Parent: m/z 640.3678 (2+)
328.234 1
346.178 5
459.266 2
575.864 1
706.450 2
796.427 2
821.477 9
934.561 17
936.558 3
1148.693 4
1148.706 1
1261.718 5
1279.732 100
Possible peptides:
- MK[hydroxyisobutyryl]LDYILGLK [40%]
Precursor neutral mass: 1278.721 Da
Fragment ions:
- y6, 706.450
- y7 +D, 821.477
- y8 +L, 934.561
- y9 +K[hydroxyisobutyryl], 1148.693
- b2 +MK[hydroxyisobutyryl], 346.178
- b3 +L, 459.266
- precursor, 1279.732

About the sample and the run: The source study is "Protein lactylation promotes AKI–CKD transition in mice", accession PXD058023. This sample is of Mus musculus origin. The sample: material: kidney. Protease used: trypsin. Instrument: timsTOF Pro. Fragments with a clear isotope pattern were recalculated as singly charged ions.